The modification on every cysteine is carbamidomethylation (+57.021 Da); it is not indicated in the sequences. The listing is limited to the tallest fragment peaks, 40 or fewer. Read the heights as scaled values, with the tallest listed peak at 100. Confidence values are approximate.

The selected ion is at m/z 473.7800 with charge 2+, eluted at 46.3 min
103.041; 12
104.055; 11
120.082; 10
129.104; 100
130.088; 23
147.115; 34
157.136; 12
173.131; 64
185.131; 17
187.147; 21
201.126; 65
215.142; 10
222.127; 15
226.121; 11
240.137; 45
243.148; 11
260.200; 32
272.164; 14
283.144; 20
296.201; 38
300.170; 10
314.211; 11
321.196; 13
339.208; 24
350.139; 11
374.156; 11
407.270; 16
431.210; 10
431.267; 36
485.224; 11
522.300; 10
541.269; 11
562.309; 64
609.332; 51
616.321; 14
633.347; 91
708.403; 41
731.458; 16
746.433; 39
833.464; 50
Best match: LSIAMGNKI - 99%
Modified residues: none
Formula: C41H75N11O12S
Calculated monoisotopic mass: 945.5317 Da
Precursor mass error: +14.5 ppm
Matched intensity: 54%
Bonds covered: 6 of 8
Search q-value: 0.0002
Protein match: Carboxymuconolactone decarboxylase family protein (RAK27_09100, A0AAW9JTF1)
Organism: Carnobacterium maltaromaticum
Residues whose order the peaks leave open: G6-N7, K8-I9
What each peak is: 104.055 -> immonium M, 157.136 -> internal IA-CO, 173.131 -> a2, 185.131 -> internal IA, 201.126 -> b2, 243.148 -> internal NK, 260.200 -> y2, 272.164 -> internal SIA, 296.201 -> b3-H2O, 300.170 -> internal GNK, 314.211 -> b3, 374.156 -> internal AMGN, 431.210 -> internal MGNK, 431.267 -> y4, 562.309 -> y5, 616.321 -> y6-NH3, 633.347 -> y6, 746.433 -> y7, 833.464 -> y8

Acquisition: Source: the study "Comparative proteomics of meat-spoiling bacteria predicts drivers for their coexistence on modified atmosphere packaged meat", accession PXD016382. Conditions of this sample: material: bacterial cells; medium: meat simulation medium; time: exponential growth phase. The peptides result from digestion with trypsin. Precursors were fragmented using HCD; instrument: Q Exactive HF-X.